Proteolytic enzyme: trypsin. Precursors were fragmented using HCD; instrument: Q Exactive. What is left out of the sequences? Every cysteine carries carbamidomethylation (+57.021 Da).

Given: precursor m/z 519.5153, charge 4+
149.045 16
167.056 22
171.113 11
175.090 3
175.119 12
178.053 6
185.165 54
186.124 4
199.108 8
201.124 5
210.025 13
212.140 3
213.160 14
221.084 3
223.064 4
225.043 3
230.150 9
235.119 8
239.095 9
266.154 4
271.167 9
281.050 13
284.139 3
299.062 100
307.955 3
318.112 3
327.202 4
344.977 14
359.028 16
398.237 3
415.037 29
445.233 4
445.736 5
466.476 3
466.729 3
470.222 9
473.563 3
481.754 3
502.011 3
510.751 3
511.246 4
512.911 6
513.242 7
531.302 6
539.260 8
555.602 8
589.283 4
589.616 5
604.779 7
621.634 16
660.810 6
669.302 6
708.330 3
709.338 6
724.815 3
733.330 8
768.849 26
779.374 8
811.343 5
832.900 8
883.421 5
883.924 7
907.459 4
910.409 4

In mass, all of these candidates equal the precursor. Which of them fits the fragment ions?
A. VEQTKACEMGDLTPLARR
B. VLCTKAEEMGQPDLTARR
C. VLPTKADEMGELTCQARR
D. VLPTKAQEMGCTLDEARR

D: VLPTKAQEMGCTLDEARR. Count the b and y ions that match: 2 for A, 3 for B, 10 for C and 15 for D.

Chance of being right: 99%
Annotation:
- 175.119: y1
- 531.302: y4
- 266.154: y4(2+)
- 510.751: y8(2+)
- 539.260: y9(2+)
- 604.779: y10(2+)
- 669.302: y11(2+)
- 733.330: y12(2+)
- 768.849: y13(2+)
- 832.900: y14(2+)
- 555.602: y14(3+)
- 883.421: y15(2+)
- 589.283: y15(3+)
- 621.634: y16(3+)
- 466.476: y16(4+)
- 213.160: b2
- 724.815: y12-NH3(2+)
- 185.165: a2
- 318.112: int EMG
- 327.202: int PTK
- 398.237: int PTKA
- 466.729: y16(4+) 13C
- 589.616: y15(3+) 13C
- 883.924: y15(2+) 13C